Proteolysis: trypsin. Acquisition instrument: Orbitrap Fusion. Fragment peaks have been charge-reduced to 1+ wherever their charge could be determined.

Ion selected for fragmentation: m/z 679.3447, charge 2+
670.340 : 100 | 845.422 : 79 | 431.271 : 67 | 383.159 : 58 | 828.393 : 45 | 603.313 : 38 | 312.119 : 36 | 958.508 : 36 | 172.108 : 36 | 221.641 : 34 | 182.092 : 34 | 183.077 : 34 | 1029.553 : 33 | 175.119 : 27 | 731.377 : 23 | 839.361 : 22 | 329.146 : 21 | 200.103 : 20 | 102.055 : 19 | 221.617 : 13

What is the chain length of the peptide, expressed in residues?
Residue count: 12.

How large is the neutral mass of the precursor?
Taking the proton mass 1.00728 off the m/z and then multiplying by 2 gives 1356.675 Da.

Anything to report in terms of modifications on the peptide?
No reportable modification.

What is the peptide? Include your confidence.
QAEALNQGDKQR, probability 0.99

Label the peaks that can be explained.
670.34 → parent-H2O^2
845.42 → y7
431.27 → y3
383.16 → b4-NH3
828.39 → y7-NH3
312.12 → b3-NH3
958.51 → y8
172.11 → a2
182.09 → b2-H2O
183.08 → b2-NH3
1029.55 → y9
175.12 → y1
731.38 → y6
329.15 → b3
200.10 → b2
102.06 → E immonium

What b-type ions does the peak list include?
b2 and b3.

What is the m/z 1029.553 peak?
Ion y9 is the peak at m/z 1029.553: the last 9 residues (ALNQGDKQR), charge 1+.

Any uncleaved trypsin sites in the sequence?
Cleavage was missed after K10, for a total of 1.